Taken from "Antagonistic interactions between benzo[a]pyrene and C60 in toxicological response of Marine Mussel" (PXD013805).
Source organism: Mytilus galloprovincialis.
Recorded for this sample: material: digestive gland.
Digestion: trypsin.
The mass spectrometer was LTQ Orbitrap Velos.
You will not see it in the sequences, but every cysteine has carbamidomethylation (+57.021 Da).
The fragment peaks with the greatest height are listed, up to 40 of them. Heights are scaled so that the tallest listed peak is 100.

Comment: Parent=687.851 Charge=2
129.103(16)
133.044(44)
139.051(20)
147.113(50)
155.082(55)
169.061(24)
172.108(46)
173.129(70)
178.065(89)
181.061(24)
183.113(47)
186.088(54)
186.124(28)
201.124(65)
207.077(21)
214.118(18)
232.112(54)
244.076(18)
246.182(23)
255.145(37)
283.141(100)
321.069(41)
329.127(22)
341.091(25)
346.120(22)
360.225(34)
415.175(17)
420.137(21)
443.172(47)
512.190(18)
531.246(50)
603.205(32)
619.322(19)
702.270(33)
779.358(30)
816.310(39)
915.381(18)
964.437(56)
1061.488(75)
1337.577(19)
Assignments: y1 +K at 147.113, y2 +V at 246.182, y3 +N at 360.225, y5 +CV at 619.322, y6 +C at 779.358, y8 +GQ at 964.437, y9 +P at 1061.488, y9 2+ at 531.246, b2 +IS at 201.124, y1-H2O at 129.103, b2-H2O at 183.113, a2 at 173.129, int PGQ at 283.141, int GQC at 346.120, int CCV at 420.137, int PGQC at 443.172, int PGQCC at 603.205, int PGQCCV at 702.270, imm(C(cam)) at 133.044
Likeliest peptide: ISIPGQCCVNVK [0.99]
Chemical formula: C57H99N17O18S2
Calculated monoisotopic mass: 1373.6795 Da
Share of listed intensity explained: 55%
Backbone bonds with an ion: 8 of 11
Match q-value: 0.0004
Protein's organism: Mytilus galloprovincialis
Order taken from the database: I1-S2, G5-Q6, C8-V9